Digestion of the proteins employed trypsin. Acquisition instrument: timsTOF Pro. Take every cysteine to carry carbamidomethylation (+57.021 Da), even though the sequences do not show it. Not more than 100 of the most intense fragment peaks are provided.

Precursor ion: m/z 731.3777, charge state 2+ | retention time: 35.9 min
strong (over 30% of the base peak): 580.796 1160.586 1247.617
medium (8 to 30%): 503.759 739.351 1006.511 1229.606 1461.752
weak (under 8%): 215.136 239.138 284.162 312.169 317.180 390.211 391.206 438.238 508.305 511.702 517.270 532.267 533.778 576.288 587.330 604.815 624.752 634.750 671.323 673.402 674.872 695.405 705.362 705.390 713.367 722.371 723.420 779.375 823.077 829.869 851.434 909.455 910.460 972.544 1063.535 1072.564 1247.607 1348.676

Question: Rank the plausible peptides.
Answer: LTSPGPGLYWSQR
Estimated confidence: 99%

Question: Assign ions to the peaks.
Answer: b2 215.136; b3-H2O 284.162; y3 390.211; b5-H2O 438.238; y8++ 503.759; y9++ 532.267; y4 576.288; y10++ 580.796; b8-H2O 705.390; precursor-H2O++ 722.371; y5 739.351; y7 909.455; y7 isotope 910.460; y8 1006.511; y9 1063.535; b10 1072.564; y10 1160.586; y11-H2O 1229.606; y11 1247.617; y12 1348.676; precursor 1461.752

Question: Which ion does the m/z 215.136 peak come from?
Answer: At m/z 215.136: b2, corresponding to the first 2 residues (LT), charge 1+.